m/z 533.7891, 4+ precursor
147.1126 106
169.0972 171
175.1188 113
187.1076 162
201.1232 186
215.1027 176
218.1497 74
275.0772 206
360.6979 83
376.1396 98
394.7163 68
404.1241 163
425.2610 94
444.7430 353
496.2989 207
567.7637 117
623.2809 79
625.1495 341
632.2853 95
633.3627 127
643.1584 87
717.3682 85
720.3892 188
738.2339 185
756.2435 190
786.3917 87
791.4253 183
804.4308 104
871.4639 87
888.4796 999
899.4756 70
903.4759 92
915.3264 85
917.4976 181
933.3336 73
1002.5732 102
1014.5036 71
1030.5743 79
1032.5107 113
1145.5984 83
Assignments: 888.4796 y8+, 444.7430 y8++, 496.2989 y4+, 720.3892 y6+, 201.1232 internal-LS, 791.4253 y7+, 215.1027 b2+, 169.0972 internal-PA, 187.1076 a2+, 633.3627 y5+, 175.1188 y1+, 425.2610 y3+, 360.6979 y6++
Peptide: VDLSFRPTQSLPASHAHLR
Conf.: 90%
Precursor error: -0.6 ppm
Explained intensity: 49%
Cleavages seen: 8 of 18
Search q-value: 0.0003
Residues whose order the peaks leave open: V1-D2, L3-L11, H17-L18

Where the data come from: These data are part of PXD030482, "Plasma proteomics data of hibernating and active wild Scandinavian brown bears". The biological material was derived from Ursus arctos arctos. EDTA plasma denatured with deoxycholate, reduced, alkylated, 50K MWCO filtration, permeate trypsin digested, StageTip desalted; nanoLC (C18, 60 min gradient) Q Exactive HF, data-dependent top-20 HCD, positive mode. The sample: material: blood plasma (EDTA); extract: 50K MWCO filter permeate. Proteolysis: trypsin. Note that the data were acquired on Q Exactive HF with HCD fragmentation.